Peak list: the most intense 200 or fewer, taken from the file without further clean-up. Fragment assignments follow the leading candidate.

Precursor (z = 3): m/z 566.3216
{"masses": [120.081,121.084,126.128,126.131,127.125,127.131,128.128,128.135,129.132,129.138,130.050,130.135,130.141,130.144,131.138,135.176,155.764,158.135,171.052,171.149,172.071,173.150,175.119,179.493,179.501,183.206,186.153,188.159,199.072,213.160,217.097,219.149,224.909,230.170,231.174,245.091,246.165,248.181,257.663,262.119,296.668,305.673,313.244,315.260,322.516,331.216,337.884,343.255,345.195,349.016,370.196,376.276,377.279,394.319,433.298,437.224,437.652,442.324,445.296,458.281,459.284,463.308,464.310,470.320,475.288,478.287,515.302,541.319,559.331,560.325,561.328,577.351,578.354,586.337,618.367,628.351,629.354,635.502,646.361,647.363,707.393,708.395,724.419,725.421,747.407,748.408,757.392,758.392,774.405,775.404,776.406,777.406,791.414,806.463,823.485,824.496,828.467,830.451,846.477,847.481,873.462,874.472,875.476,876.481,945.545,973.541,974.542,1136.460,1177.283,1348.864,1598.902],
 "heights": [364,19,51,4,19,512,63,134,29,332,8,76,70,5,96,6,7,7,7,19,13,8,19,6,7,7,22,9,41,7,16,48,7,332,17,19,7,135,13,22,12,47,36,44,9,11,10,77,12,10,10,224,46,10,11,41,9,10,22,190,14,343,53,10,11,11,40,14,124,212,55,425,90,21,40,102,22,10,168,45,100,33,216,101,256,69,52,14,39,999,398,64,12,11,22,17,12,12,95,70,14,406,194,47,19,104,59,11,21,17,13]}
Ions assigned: 775.404 b5, 127.131 tag reporter, 577.351 y3, 874.472 b6, 776.406 b5 iso1, 120.081 imm F, 463.308 y2, 129.138 tag reporter, 230.170 whole tag, 747.407 a5, 376.276 y1, 724.419 y4, 560.325 p-18^3+, 875.476 b6 iso1, 458.281 b2, 646.361 b4, 128.135 tag reporter, 559.331 b3, 973.541 b7, 628.351 b4-18, 725.421 y4 iso1, 707.393 y4-17, 131.138 tag reporter, 846.477 a6, 578.354 y3 iso1, 343.255 b1, 130.135 tag reporter, 847.481 a6 iso1, 130.141 tag reporter, 748.408 a5 iso1, 777.406 b5 iso2, 128.128 tag reporter, 974.542 b7 iso1, 464.310 y2 iso1, 757.392 b5-18, 126.128 tag reporter, 876.481 b6 iso2, 377.279 y1 iso1, 647.363 b4 iso1, 315.260 a1, 618.367 a4, 708.395 y4-17 iso1, 129.132 tag reporter, 823.485 y5, 262.119 internal FN, 445.296 y2-18, 629.354 b4-18 iso1, 127.125 tag reporter, 121.084 imm F iso1, 945.545 a7, 231.174 whole tag iso1, 541.319 b3-18, 758.392 b5-18 iso1, 459.284 b2 iso1, 806.463 y5-17, 130.144 tag reporter, 126.131 tag reporter
Best match: [TMT6plex]-LDTSEVVFNSK[TMT6plex], 99%
Formula: C70[13C]8H127N15[15N]2O24
Theoretical neutral mass: 1695.9449 Da
Share of listed intensity explained: 89%
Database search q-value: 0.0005
Protein: Galectin-7 (LGALS7, P47929)
Location: 55-65
Taxon: Homo sapiens
Order not shown by the fragments: none

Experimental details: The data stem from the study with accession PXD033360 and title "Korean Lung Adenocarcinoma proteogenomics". Organism(s): Homo sapiens. Experimental condition: material: lung tissue; clinical group: never-smoker lung adenocarcinoma without EGFR or ALK alteration; extract: tryptic peptides, high-pH reversed-phase fraction, global proteome; fraction: 20. Proteolytic enzyme: trypsin. Data were collected with HCD fragmentation on Q Exactive.